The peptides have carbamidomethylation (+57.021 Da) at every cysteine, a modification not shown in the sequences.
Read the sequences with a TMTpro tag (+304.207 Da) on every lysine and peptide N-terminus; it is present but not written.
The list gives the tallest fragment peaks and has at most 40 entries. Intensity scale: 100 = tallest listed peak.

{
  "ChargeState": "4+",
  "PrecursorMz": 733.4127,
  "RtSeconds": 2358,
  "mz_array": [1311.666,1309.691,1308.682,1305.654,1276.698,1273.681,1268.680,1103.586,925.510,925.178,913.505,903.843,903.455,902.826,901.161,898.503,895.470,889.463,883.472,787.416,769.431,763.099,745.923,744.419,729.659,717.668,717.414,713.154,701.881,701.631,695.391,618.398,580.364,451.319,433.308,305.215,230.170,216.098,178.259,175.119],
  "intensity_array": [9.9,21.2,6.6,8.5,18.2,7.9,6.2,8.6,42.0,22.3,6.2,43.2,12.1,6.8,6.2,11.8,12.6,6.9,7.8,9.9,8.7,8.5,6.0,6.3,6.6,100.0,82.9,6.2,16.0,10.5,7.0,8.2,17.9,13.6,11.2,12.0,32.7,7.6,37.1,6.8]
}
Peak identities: 305.215 [whole tag]; 433.308 [y1-H2O]; 451.319 [y1]; 580.364 [y2]; 695.391 [y3]; 717.414 [parent-CH4SO⁴⁺]; 717.668 [parent-CH4SO⁴⁺ isotope]; 744.419 [b4-CH4SO]; 745.923 [y7²⁺]; 895.470 [y5]
Candidate: M(+15.99)VQEAEKYKAEDEK
P(correct): 0.90
Mods: oxidation on M1 | Molecular formula: C104[13C]28H216N22[15N]8O40S | Precursor mass error: +0.1 ppm | Share of listed intensity explained: 40% | Cleavages seen: 5 of 13 | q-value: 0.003 | Neutral mass: 2929.622 Da | Order taken from the database: M1-K7, Y8-K9, A10-E11

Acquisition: The biological material was derived from Mus musculus. Experimental condition: material: heart. Peptides were generated by digestion with trypsin. Mass spectrometer: Orbitrap Fusion Lumos. Fragmentation method: HCD.